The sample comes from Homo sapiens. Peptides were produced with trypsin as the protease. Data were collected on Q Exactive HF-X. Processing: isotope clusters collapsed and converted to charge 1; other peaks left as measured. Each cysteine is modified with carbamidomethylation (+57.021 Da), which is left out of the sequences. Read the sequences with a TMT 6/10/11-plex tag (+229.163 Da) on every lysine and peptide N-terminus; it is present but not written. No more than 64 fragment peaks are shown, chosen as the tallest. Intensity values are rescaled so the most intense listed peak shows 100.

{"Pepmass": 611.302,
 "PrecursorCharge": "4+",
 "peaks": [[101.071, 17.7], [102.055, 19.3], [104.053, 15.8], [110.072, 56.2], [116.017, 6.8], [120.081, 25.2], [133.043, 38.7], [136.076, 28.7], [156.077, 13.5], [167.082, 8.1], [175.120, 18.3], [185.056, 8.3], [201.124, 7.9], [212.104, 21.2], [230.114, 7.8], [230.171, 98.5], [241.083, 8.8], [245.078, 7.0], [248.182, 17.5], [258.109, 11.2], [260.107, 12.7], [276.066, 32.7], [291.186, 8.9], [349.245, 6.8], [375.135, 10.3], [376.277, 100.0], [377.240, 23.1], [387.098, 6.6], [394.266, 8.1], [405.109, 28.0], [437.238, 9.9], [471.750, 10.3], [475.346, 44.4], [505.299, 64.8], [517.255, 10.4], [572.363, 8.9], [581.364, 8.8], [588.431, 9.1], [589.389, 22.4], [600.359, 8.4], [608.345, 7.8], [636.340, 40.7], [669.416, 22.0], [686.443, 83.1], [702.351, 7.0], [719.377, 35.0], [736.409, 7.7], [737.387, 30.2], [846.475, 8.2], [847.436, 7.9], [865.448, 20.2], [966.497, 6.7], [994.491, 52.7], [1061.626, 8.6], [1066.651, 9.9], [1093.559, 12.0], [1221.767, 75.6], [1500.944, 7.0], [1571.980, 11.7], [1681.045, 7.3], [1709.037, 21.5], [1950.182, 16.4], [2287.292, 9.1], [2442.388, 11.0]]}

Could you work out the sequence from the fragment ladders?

The precursor appears at m/z 611.302 with charge 4+; its neutral mass is 2441.179 Da.

y ladder as read from the C-terminus, with water plus a proton (19.018) as the base:
y1 376.277: +357.259 = K(+229.16)
y2 475.346: +99.069 = V
y3 589.389: +114.043 = N
y4 686.443: +97.054 = P
y5 846.475: +160.032 = C(+57.02)
From the last y ion to the intact peptide (MH+): 1595.71 = a gap, not read here

From a start of one proton (1.007), the b ions read from the N-terminal end:
b1 377.240: +376.233 = F with the terminal +229.16
b2 505.299: +128.059 = Q
b3 636.340: +131.041 = M
b4 737.387: +101.047 = T
b5 865.448: +128.061 = Q
b6 994.491: +129.043 = E
b7 1093.559: +99.068 = V

Between the cleavages of b 1093.559 and y 846.475, by the precursor mass: 503.16 = a gap, not read here

So far the sequence reads FQMTQEV(503.16 Da)CPNVK, with masses in place of the unread parts.

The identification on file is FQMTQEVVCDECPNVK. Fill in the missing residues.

503.16 = VC(+57.02)DE (calculated 503.169)
The whole peptide comes to 2441.179 Da, against 2441.179 measured.

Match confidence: firm
Identified fragments:
101.07: immonium Q
102.06: immonium E
104.05: immonium M
120.08: immonium F
133.04: immonium C(cam)
212.10: internal-PN
230.11: internal-TQ
230.17: intact tag
245.08: internal-DE
258.11: internal-QE
260.11: internal-QM
276.07: internal-CD
349.25: a1
375.14: internal-VCD
376.28: y1
377.24: b1
387.10: internal-CDE-H2O
405.11: internal-CDE
475.35: y2
505.30: b2
572.36: y3-NH3
589.39: y3
608.35: a3
636.34: b3
669.42: y4-NH3
686.44: y4
719.38: b4-H2O
737.39: b4
846.48: y5
847.44: b5-H2O
865.45: b5
966.50: a6
994.49: b6
1093.56: b7